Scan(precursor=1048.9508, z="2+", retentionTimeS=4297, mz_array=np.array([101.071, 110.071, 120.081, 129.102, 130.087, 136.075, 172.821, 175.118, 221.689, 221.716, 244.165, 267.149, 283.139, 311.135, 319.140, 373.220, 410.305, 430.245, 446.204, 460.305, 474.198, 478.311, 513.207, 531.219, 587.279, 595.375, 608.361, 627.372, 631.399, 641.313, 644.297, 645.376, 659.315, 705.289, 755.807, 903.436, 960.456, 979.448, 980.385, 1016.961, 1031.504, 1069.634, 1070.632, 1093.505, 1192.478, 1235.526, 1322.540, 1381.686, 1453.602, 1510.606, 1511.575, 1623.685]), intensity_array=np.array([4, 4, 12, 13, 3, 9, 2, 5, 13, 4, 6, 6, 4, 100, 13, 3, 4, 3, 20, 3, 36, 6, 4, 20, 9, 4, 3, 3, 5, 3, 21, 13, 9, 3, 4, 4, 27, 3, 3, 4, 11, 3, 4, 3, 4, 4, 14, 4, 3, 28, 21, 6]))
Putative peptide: (-17.03)-QAQYLGMSC(+57.02)DGPFKPDHY, very strong, 99%
PTMs: cyclisation to pyroglutamate on the N-terminus and carbamidomethylation on C9 | Elemental formula: C93H129N23O29S2 | Calculated mass: 2095.8768 Da | Explained intensity: 69% | From protein: Adenosylhomocysteinase (AHCY, P23526) | Organism: Homo sapiens
Peak annotations:
311.14 b3
474.20 b4
1510.61 y13
960.46 y8
644.30 b6
446.20 a4
531.22 y4
1322.54 y11
319.14 y2
120.08 imm F
587.28 b5
136.08 imm Y
659.32 y5
1623.69 y14
110.07 imm H
513.21 y4-H2O
283.14 a3
903.44 y7
101.07 imm Q
755.81 y13 2+
373.22 internal PFK
430.25 internal GPFK

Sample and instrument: The origin of the sample is Homo sapiens. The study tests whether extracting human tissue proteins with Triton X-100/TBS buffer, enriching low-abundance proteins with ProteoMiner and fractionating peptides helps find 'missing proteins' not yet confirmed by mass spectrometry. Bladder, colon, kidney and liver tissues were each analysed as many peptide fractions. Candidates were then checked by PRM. Peptides were fragmented with HCD.